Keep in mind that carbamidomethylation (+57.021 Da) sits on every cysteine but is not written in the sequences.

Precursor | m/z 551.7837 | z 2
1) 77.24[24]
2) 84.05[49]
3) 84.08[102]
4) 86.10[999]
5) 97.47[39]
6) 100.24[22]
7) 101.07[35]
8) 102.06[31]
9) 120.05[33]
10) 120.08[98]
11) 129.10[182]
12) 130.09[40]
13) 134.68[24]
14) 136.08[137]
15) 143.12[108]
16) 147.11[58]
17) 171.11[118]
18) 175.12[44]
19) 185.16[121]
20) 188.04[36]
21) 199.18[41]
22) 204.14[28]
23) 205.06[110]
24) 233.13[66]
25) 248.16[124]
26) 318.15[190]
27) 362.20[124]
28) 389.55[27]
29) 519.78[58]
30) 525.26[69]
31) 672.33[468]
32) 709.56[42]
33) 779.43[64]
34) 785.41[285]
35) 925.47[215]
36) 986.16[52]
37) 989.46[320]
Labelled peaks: imm(K-NH3) at 84.08, imm(L/I) at 86.10, imm(F) at 120.08, y1-H2O at 129.10, y1-NH3 at 130.09, imm(Y) at 136.08, a2 at 143.12, y1 at 147.11, b2 at 171.11, internal GM(+15.99) at 205.06, y2 at 248.16, b3 at 318.15, y3 at 362.20, parent-CH4SO++ at 519.78, y4 at 525.26, y5 at 672.33, y6 at 785.41, y8-CH4SO at 925.47, y8 at 989.46
Likeliest peptide: IGM(+15.99)IFYNTK - 0.99
Modified residues: oxidation on M3 | Chemical formula: C51H79N11O14S | Share of listed intensity explained: 83% | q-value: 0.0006 | Observed mass: 1101.553 Da | Order not shown by the fragments: none

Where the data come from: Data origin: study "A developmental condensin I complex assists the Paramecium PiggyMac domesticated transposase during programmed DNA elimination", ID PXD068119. The sample was sourced from Paramecium tetraurelia. Proteolytic enzyme: trypsin. Analysis was carried out on timsTOF Pro 2.